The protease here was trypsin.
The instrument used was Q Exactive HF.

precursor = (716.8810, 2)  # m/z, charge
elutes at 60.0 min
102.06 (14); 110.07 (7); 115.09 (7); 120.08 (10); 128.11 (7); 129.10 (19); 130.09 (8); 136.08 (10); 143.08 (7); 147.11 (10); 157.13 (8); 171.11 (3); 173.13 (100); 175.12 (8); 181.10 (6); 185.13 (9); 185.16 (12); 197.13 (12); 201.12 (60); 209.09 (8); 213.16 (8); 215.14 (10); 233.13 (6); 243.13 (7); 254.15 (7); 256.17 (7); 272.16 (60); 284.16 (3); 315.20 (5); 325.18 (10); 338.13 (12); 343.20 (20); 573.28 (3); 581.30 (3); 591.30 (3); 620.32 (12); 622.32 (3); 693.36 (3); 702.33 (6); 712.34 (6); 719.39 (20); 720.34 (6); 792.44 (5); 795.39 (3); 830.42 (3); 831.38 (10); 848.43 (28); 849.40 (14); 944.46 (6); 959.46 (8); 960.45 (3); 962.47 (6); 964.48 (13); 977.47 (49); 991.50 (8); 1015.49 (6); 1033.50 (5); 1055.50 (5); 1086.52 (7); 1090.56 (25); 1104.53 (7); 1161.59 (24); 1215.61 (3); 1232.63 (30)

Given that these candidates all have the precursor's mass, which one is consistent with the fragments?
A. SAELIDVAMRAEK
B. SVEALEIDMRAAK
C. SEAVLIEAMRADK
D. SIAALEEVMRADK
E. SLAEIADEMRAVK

Pick D, SIAALEEVMRADK.

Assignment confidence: fairly confident, 90%
Labelled peaks:
102.06: Imm-E
115.09: int(AA-CO)
129.10: y(1)-H2O+
130.09: y(1)-NH3+
143.08: int(AA)
147.11: y(1)+
157.13: int(IA-CO)
173.13: a(2)+
185.13: int(IA)
201.12: b(2)+
215.14: int(LE-CO)
243.13: int(LE)
254.15: b(3)-H2O+
256.17: int(IAA)
272.16: b(3)+
315.20: a(4)+
325.18: b(4)-H2O+
343.20: b(4)+
581.30: y(10)++
620.32: y(5)+
719.39: y(6)+
830.42: y(7)-H2O+
848.43: y(7)+
959.46: y(8)-H2O+
960.45: y(8)-NH3+
977.47: y(8)+
1090.56: y(9)+
1161.59: y(10)+
1215.61: y(11)-NH3+
1232.63: y(11)+